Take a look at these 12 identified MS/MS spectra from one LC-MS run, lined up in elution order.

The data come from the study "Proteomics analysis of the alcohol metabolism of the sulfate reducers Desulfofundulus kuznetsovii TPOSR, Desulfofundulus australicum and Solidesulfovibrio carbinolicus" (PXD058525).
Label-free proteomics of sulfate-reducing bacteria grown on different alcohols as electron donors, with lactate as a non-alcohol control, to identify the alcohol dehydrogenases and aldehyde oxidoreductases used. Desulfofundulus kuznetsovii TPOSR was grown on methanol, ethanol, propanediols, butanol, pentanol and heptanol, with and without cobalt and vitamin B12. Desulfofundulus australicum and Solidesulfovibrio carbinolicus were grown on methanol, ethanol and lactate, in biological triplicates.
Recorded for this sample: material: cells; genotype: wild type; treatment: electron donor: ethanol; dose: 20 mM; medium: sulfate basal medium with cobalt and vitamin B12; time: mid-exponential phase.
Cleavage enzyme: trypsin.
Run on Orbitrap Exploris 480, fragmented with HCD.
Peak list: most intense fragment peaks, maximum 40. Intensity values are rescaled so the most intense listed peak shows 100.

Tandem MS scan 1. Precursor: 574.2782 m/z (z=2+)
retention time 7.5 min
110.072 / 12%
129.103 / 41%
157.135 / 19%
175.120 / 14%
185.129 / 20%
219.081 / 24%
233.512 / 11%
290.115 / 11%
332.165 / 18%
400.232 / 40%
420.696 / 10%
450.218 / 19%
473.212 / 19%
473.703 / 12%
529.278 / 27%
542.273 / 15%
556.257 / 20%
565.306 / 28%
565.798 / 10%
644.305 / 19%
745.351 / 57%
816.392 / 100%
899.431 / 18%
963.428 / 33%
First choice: LAM[Oxidation]ATDEPQR
Confidence in the match: almost certain
Also possible: none
Formula: C46H78N14O18S
Calculated mass: 1146.5339 Da
Backbone bonds with an ion: 7 of 9
Fragment matches:
y1	175.120
y3	400.232
y4	529.278
y5	644.305
y6	745.351
y7	816.392
y8	963.428
b2	185.129
b3	332.165
y8-CH4SO	899.431
y8-H2O^2	473.212
y8-NH3^2	473.703
a2	157.135
internal-AM[Oxidation]	219.081

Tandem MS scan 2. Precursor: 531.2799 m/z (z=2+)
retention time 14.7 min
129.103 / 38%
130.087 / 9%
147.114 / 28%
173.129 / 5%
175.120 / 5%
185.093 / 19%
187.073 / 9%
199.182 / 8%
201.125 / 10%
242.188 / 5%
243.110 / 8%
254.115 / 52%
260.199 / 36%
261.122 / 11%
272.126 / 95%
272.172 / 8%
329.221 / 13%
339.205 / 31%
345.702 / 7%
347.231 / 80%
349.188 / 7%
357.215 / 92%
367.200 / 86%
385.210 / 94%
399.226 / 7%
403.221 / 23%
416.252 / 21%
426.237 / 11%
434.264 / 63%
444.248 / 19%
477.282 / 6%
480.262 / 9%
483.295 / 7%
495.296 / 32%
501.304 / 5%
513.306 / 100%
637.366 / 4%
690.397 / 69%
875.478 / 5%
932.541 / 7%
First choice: ADGQPLAYAR
Confidence in the match: highly likely
Also possible: none
Formula: C46H72N14O15
Calculated mass: 1060.5302 Da
Backbone bonds with an ion: 4 of 9
Fragment matches:
y1	175.120
y4	480.262
y6	690.397
y6^2	345.702
y8	875.478
b2	187.073

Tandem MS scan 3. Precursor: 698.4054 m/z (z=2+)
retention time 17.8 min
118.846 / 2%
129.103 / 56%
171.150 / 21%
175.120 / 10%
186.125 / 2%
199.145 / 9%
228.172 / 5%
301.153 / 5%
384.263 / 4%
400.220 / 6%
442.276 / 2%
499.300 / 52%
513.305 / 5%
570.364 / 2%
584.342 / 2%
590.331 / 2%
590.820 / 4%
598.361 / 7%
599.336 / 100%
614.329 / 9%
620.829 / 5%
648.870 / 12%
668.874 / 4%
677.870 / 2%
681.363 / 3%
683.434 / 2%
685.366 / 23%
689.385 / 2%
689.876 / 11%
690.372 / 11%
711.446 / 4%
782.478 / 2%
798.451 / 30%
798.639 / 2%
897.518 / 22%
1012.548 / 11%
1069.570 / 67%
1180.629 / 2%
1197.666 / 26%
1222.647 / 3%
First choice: VVKGDVLADGPGIR
Confidence in the match: almost certain
Also possible: none
Formula: C61H106N18O19
Calculated mass: 1394.7882 Da
Backbone bonds with an ion: 10 of 13
Fragment matches:
y1	175.120
y4	442.276
y5	499.300
y6	614.329
y7	685.366
y8	798.451
y10	1012.548
y11	1069.570
y12	1197.666
y12^2	599.336
y13^2	648.870
b2	199.145
b4	384.263
b6	598.361
b7	711.446
b8	782.478
y12-NH3	1180.629
y12-H2O^2	590.331
y12-NH3^2	590.820
a2	171.150
a6	570.364
internal-KG	186.125
internal-VK	228.172
internal-KGD	301.153
internal-VKGD	400.220

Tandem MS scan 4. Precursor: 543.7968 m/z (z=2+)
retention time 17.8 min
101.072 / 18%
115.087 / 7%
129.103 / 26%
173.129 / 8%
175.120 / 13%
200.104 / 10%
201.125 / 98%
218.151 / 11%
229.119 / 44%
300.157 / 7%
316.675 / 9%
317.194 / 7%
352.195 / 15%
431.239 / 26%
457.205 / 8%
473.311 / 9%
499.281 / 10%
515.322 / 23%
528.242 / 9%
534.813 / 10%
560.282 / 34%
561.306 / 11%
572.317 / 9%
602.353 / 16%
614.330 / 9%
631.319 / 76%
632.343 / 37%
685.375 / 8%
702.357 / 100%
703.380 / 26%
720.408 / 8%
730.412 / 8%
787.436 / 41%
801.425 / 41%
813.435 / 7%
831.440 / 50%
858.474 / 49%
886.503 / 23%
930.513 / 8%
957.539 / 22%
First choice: DLAGQEAAIAK
Confidence in the match: almost certain
Also possible: none
Formula: C46H79N13O17
Calculated mass: 1085.5717 Da
Backbone bonds with an ion: 6 of 10
Fragment matches:
y2	218.151
y5	473.311
y6	602.353
y7	730.412
y8	787.436
y9	858.474
b2	229.119
b3	300.157
y1-H2O	129.103
a2	201.125
imm. Q	101.072
Likely also present: KSTPFAAQVAAENAAR (3+, m/z 544.63): y1 175.120, y3 317.194, y4 431.239, y5 560.282, b5 561.306, y6 631.319, b6 632.343, y7 702.357, b7 703.380, y8 801.425, b8 831.440, b9 930.513

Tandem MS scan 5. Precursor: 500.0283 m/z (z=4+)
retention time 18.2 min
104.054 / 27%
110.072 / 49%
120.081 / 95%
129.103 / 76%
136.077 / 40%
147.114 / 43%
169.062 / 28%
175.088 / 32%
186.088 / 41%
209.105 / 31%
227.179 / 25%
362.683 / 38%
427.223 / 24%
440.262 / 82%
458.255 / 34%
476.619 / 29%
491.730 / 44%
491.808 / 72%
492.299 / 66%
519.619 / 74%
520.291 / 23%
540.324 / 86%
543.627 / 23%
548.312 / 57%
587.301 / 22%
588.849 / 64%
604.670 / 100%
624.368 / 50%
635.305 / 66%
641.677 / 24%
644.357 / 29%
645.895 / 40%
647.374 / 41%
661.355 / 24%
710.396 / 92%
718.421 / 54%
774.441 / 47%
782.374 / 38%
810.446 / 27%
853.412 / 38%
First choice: GQALAHGDAPPPALAEAVRR
Confidence in the match: highly likely
Also possible: none
Formula: C86H141N29O26
Calculated mass: 1996.0603 Da
Backbone bonds with an ion: 6 of 19
Fragment matches:
y10^2	540.324
y11^2	588.849
y12^2	624.368
y14^2	710.396
y15^3	519.619
y18^3	604.670
b2	186.088
b2-NH3	169.062
imm. H	110.072
Likely also present: KDDLYFAVDSAKK (3+, m/z 500.60): y1 147.114, b5 635.305, y6 647.374, b6 782.374, b7 853.412

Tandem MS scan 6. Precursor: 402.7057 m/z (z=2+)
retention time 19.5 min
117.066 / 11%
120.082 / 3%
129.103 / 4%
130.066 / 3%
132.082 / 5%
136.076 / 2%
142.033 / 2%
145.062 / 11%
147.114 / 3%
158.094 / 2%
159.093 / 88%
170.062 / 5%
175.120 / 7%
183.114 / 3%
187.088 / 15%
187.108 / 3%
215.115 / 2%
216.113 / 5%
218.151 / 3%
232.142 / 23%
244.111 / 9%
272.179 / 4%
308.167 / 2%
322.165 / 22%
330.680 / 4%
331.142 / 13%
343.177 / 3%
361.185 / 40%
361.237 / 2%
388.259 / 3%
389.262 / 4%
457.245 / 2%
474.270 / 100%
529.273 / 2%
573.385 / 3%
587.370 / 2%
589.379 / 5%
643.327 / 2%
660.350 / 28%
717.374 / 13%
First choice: SGWLEGR
Confidence in the match: almost certain
Also possible: none
Formula: C35H53N11O11
Calculated mass: 803.3926 Da
Backbone bonds with an ion: 6 of 6
Fragment matches:
y1	175.120
y2	232.142
y3	361.185
y4	474.270
y5	660.350
y5^2	330.680
y6	717.374
b2	145.062
b3	331.142
y1-NH3	158.094
y2-NH3	215.115
y3-H2O	343.177
y4-NH3	457.245
y5-NH3	643.327
y5-NH3^2	322.165
a2	117.066
internal-GW-CO	216.113
internal-GW	244.111
imm. W	159.093

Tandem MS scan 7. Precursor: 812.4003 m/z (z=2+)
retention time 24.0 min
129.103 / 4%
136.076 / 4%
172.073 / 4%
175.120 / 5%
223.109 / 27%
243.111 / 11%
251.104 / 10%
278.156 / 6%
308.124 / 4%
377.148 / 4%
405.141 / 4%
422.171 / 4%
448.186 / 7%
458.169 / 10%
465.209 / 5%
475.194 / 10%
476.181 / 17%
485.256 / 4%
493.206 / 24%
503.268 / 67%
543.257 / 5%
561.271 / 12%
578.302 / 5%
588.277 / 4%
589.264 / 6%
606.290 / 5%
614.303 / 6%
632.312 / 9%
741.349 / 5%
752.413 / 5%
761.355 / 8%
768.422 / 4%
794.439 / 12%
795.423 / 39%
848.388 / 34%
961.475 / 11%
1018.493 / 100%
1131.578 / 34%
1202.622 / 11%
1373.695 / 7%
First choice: SYGNAIGLSEEPGAMK
Confidence in the match: highly likely
Also possible: none
Formula: C69H110N18O25S
Calculated mass: 1622.7610 Da
Backbone bonds with an ion: 11 of 15
Fragment matches:
y2	278.156
y5	503.268
y6	632.312
y7	761.355
y8	848.388
y9	961.475
y10	1018.493
y11	1131.578
y12	1202.622
y14	1373.695
b2	251.104
b3	308.124
b4	422.171
b5	493.206
b6	606.290
y1-H2O	129.103
y6-H2O	614.303
b4-NH3	405.141
b5-H2O	475.194
b5-NH3	476.181
b6-H2O	588.277
b6-NH3	589.264
a2	223.109
a5	465.209
internal-GN	172.073
internal-GNA	243.111
imm. Y	136.076

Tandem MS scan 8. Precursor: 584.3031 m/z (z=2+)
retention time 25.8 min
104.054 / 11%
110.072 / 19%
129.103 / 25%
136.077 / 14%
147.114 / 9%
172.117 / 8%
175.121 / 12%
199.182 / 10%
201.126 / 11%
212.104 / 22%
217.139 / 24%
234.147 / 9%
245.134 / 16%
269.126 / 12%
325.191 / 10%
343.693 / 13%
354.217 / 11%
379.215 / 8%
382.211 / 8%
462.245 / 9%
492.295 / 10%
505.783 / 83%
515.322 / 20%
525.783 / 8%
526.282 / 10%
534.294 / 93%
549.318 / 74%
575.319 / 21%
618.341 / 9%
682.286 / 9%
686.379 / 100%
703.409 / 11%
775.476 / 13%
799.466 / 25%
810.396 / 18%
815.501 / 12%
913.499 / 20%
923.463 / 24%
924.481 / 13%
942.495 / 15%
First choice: MLIKDWM[Oxidation]SK
Confidence in the match: almost certain
Also possible: none
Formula: C52H86N12O14S2
Calculated mass: 1166.5828 Da
Backbone bonds with an ion: 5 of 8
Fragment matches:
y1	147.114
y2	234.147
y5	682.286
y6	810.396
y7	923.463
y7^2	462.245
b2	245.134
y1-H2O	129.103
a2	217.139
imm. M	104.054

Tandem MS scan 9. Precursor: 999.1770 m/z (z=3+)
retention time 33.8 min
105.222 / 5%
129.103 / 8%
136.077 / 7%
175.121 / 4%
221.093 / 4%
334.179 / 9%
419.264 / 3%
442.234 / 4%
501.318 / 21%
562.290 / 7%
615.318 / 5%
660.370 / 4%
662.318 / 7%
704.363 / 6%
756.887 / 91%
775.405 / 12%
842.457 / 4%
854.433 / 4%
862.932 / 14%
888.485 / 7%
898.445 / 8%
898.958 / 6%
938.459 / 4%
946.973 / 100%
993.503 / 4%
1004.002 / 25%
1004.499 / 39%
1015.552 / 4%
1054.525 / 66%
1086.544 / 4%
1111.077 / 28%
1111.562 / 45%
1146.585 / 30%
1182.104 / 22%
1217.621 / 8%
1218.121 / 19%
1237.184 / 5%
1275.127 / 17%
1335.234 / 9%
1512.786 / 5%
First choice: YGLLDAAALTNPAPDPASMAGRPEDAALAR
Confidence in the match: almost certain
Also possible: none
Formula: C129H207N37O43S
Calculated mass: 2994.4869 Da
Backbone bonds with an ion: 15 of 29
Fragment matches:
y1	175.121
y5	501.318
y15	1512.786
y15^2	756.887
y17^2	862.932
y18^2	898.445
y19^2	946.973
y20^2	1004.002
y21^2	1054.525
y22^2	1111.077
y23^2	1146.585
y24^2	1182.104
y25^2	1217.621
y26^2	1275.127
b2	221.093
b3	334.179
b5	562.290
b7	704.363
b8	775.405
b9	888.485
y19-NH3^2	938.459
b6-H2O	615.318
b11-NH3	1086.544
parent-NH3^3	993.503
imm. Y	136.077
y20^2 isotope	1004.499
y25^2 isotope	1218.121

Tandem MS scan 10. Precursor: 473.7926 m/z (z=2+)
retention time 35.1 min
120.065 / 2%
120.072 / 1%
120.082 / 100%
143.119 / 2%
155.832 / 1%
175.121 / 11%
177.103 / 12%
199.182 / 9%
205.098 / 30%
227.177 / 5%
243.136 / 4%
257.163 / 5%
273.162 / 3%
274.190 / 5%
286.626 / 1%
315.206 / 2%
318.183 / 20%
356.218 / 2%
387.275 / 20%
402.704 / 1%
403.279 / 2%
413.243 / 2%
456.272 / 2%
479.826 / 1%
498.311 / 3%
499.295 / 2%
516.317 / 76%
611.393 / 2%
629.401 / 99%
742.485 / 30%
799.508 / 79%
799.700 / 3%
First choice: FGLLEIVR
Confidence in the match: almost certain
Also possible: none
Formula: C45H75N11O11
Calculated mass: 945.5648 Da
Backbone bonds with an ion: 7 of 7
Fragment matches:
y1	175.121
y2	274.190
y3	387.275
y4	516.317
y5	629.401
y5^2	315.206
y6	742.485
y7	799.508
b2	205.098
b3	318.183
y2-NH3	257.163
y4-H2O	498.311
y4-NH3	499.295
y5-H2O	611.393
a2	177.103
internal-LL-CO	199.182
internal-LL	227.177
internal-LE	243.136
internal-LLE	356.218
internal-GLLE	413.243
imm. F	120.082

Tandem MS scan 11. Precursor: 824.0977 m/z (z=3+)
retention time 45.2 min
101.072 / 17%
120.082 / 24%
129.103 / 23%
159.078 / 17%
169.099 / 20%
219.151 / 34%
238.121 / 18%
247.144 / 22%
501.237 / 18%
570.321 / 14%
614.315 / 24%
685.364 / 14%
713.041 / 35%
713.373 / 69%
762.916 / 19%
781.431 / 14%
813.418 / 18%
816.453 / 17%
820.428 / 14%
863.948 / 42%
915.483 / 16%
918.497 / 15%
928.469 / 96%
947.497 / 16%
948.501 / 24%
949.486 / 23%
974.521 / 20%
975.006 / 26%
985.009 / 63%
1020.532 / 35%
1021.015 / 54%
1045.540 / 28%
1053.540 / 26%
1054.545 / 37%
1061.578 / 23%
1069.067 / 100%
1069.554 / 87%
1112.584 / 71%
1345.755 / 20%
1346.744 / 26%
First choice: VFSPAIESDVFEALRYETAVAR
Confidence in the match: highly likely
Also possible: none
Formula: C112H172N28O35
Calculated mass: 2469.2540 Da
Backbone bonds with an ion: 9 of 21
Fragment matches:
y12^2	713.373
y13^2	762.916
y14^2	820.428
y15^2	863.948
y16^2	928.469
y17^2	985.009
y18^2	1020.532
y19^2	1069.067
y19^3	713.041
y20^2	1112.584
b2	247.144
b10	1045.540
y8-H2O	947.497
y8-NH3	948.501
y9-NH3	1061.578
b8-H2O	813.418
b19-H2O^2	1054.545
a2	219.151
internal-PA	169.099
imm. F	120.082

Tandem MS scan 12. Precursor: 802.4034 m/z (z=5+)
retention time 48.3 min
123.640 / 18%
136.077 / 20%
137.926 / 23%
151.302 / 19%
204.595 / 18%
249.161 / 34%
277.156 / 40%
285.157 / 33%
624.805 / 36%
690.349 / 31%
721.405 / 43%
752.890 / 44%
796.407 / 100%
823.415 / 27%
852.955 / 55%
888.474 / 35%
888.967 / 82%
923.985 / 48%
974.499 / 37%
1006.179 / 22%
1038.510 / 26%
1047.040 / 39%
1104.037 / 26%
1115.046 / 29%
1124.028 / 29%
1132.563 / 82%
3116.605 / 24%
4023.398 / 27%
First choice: IYAAGDVTGGSQQIVNAVGDGSTAALSAFEDIAHPYWKK
Confidence in the match: highly likely
Also possible: none
Formula: C179H271N47O58
Calculated mass: 4006.9701 Da
Backbone bonds with an ion: 12 of 38
Fragment matches:
y5	721.405
y12^2	752.890
y13^2	796.407
y14^2	852.955
y15^2	888.474
y16^2	923.985
y17^2	974.499
y20^2	1104.037
y21^2	1132.563
y28^3	1006.179
b2	277.156
b7	690.349
y21-NH3^2	1124.028
a2	249.161
internal-VNA	285.157
imm. Y	136.077